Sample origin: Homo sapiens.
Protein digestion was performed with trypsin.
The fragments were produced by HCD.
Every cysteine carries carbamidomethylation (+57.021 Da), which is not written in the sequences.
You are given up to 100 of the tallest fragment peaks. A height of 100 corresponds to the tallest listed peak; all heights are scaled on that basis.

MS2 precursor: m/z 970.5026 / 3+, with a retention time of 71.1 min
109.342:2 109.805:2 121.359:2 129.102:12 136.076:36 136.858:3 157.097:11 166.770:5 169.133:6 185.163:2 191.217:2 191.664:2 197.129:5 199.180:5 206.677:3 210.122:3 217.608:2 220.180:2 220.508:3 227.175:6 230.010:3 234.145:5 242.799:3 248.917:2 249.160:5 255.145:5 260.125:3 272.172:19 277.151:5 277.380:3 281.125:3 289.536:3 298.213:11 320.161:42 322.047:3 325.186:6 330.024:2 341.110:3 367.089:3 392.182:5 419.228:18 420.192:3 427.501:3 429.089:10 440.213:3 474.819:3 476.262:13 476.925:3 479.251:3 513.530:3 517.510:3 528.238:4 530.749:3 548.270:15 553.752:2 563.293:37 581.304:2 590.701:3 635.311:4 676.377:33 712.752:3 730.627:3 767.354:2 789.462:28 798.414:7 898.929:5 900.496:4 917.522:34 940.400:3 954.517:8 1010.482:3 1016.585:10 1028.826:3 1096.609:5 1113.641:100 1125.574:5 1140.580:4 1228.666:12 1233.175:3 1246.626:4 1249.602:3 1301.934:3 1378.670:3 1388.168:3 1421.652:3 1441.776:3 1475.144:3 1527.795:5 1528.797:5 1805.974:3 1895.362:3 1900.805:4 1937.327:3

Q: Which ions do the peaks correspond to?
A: a(1) 129.10, Y immonium 136.08, b(1) 157.10, int PV-CO 169.13, int PV 197.13, int LL-CO 199.18, y(3)++ 210.12, int LL 227.18, y(2)-NH3 255.15, y(2) 272.17, b(2) 320.16, int PVQ 325.19, int YVE 392.18, b(3) 419.23, int QDPV 440.21, y(4) 476.26, b(4) 548.27, y(5) 563.29, b(10)++ 635.31, y(6) 676.38, y(7) 789.46, b(6) 798.41, b(16)++ 898.93, y(8)-NH3 900.50, y(8) 917.52, b(7) 954.52, y(9) 1016.59, y(10)-NH3 1096.61, y(10) 1113.64, b(9) 1140.58, y(11) 1228.67, y(15) 1527.80, y(15) isotope 1528.80

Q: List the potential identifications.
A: {"(+43.01)-LYVELHRGEELGGGQDPVQLLSGFPR": 0.99}